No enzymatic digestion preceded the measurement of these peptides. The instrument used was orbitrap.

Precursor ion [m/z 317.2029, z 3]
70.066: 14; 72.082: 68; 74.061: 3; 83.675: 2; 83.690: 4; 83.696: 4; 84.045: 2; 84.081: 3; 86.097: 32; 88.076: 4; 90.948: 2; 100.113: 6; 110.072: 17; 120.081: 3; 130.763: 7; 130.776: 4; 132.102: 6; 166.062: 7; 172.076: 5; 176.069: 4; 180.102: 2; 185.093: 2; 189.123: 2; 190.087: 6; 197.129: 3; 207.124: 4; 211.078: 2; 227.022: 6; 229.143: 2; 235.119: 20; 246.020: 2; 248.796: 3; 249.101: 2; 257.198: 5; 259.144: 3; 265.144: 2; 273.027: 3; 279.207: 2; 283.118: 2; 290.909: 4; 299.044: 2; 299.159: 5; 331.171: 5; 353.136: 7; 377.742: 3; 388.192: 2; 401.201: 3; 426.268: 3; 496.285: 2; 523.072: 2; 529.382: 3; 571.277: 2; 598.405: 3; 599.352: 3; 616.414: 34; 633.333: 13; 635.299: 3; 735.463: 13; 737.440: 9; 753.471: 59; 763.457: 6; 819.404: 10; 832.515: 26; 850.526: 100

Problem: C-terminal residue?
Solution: Leucine or isoleucine, written L/I.

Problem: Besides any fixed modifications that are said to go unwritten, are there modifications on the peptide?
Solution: Nope.

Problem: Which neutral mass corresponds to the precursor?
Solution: 948.587 Da [(m/z − 1.00728) × 3].

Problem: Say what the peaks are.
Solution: 70.066 imm(P); 72.082 imm(V); 84.081 imm(K-NH3); 86.097 imm(L/I); 110.072 imm(H); 132.102 y1; 197.129 b2; 207.124 internal-PH-CO; 235.119 internal-PH; 529.382 y4; 598.405 y5-H2O; 616.414 y5; 735.463 y6-H2O; 753.471 y6; 832.515 y7-H2O; 850.526 y7

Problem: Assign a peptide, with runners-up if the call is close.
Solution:
#1 VPHSKRLL (99%)